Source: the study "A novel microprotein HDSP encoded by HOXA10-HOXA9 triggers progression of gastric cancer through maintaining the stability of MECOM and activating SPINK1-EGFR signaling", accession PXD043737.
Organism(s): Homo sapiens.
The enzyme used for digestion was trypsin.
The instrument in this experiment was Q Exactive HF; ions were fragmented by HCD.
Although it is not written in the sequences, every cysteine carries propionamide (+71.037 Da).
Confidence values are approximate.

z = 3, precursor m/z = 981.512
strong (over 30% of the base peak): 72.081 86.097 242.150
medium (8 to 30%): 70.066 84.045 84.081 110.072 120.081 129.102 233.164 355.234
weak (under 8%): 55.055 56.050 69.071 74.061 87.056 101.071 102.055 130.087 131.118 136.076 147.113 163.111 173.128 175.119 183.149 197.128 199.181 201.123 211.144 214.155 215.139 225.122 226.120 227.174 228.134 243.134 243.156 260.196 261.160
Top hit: IQLINNM(ox)LDKVNEM(ox)IIGGGMAFTFLK
ID confidence: 25%
Lower-ranked matches: IQLINNMLDKVNEM(ox)IIGGGM(ox)AFTFLK (prob. 20%); IQLINNM(ox)LDKVNEMIIGGGM(ox)AFTFLK (prob. 15%); something else (prob. 40%)
Precursor neutral mass: 2941.514 Da
Identified fragments for the leading candidate: L/I immonium = 86.10 | b2 = 242.15 | V immonium = 72.08 | F immonium = 120.08 | K-NH3 immonium = 84.08 | b3 = 355.23 | y1-H2O = 129.10 | int(FL-CO) = 233.16 | E-H2O immonium = 84.05 | Q immonium = 101.07 | int(FL) = 261.16 | y1 = 147.11 | E immonium = 102.06 | y2 = 260.20 | b2-NH3 = 225.12 | int(IN) = 228.13 | y1++ = 74.06 | int(LI-CO) = 199.18 | int(LI) = 227.17 | y1-NH3 = 130.09 | N immonium = 87.06 | a2 = 214.16